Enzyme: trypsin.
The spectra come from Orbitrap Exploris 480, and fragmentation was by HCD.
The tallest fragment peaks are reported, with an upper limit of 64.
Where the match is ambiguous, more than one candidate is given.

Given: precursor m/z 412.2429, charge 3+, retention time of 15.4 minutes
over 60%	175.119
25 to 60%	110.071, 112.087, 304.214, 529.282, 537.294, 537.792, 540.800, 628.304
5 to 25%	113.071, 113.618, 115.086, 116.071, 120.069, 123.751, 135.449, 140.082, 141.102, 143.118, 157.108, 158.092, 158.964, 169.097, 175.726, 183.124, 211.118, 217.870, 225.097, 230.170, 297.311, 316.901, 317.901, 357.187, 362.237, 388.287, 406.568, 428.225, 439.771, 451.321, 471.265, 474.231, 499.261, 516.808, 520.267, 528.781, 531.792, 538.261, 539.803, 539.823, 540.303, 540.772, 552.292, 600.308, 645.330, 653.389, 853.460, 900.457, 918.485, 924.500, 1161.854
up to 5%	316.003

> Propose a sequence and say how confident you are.
RAEAAEK[TMTpro]R
Reliability: confident, 99%
Next best: none

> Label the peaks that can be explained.
112.087: Imm-R-NH3; 157.108: y1-H2O; 158.092: y1-NH3; 175.119: y1; 211.118: b2-NH3; 304.214: y2(2+); 357.187: b3; 406.568: prec-NH3(3+); 428.225: b4; 439.771: y5(2+); 471.265: a5; 499.261: b5; 600.308: a6; 628.304: b6

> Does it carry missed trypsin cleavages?
2, after R1 and K7.

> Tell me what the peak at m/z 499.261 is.
The ion b5 gives the peak at m/z 499.261; it corresponds to the first 5 residues (RAEAA), charge 1+.

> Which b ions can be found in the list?
b3, b4, b5 and b6.